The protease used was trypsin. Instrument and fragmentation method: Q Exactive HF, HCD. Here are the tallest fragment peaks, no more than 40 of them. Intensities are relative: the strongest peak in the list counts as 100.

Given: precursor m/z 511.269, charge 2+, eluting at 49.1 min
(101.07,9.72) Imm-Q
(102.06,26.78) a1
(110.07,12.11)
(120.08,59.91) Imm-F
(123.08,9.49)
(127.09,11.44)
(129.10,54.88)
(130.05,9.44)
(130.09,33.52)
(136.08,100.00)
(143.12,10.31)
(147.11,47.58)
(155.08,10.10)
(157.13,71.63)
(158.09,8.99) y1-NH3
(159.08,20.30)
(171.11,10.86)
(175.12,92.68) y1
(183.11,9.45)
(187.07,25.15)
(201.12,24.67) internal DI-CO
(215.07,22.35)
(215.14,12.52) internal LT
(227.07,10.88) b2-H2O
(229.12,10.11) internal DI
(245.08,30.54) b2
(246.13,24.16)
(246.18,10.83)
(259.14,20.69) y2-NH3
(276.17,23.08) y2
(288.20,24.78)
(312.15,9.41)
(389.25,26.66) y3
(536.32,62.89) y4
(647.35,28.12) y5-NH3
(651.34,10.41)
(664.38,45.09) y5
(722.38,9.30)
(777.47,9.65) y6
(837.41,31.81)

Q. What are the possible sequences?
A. EDIQFLTR (99%)

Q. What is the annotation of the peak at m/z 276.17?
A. m/z 276.17 is labelled y2, which refers to the last 2 residues (TR), charge 1+.

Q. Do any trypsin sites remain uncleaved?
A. No site was missed.

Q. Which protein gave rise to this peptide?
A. isopentenyl-diphosphate Delta-isomerase (PTTT1_LOCUS11233, A0A8J9S1E4), residues 130 to 137.